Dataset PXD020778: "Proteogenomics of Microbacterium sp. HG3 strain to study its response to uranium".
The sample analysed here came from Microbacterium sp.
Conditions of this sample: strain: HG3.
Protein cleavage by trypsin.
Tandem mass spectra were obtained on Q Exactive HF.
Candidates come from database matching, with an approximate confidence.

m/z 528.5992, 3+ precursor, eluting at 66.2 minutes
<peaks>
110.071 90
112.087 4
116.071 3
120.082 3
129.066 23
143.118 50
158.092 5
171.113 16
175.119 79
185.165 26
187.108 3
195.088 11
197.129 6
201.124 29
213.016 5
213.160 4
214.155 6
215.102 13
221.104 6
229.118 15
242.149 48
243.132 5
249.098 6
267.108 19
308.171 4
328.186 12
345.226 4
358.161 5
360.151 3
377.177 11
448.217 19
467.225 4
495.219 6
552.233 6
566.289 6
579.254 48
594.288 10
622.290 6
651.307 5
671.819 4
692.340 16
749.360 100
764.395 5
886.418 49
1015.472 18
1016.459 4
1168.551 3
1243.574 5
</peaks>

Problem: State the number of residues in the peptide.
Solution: Length: 15 residues.

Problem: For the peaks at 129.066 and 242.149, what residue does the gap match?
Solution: The spacing comes out at 113.083. That corresponds to leucine or isoleucine (L/I), residue mass 113.084.

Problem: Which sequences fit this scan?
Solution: AGIVDLEHGIMASDR (high)

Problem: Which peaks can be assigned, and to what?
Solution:
ion	m/z
Imm-H	110.071
Imm-R-17	112.087
b2	129.066
internal GI-28	143.118
y1-17	158.092
internal GI	171.113
y1	175.119
internal IV-28	185.165
internal VD-28	187.108
internal HG	195.088
internal DL-28	201.124
internal IV	213.160
a3	214.155
internal VD	215.102
internal DL	229.118
b3	242.149
internal LE	243.132
internal EH-18	249.098
internal EH	267.108
internal HGI	308.171
internal IVD	328.186
internal DLE	358.161
y3-17	360.151
y3	377.177
y4	448.217
internal DLEH	495.219
y5	579.254
y11(2+)	622.290
y12(2+)	671.819
y6	692.340
y7	749.360
y8	886.418
y9	1015.472
y11	1243.574

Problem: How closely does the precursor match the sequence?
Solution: The m/z should be 528.5997 in theory, so the error is -1.0 ppm.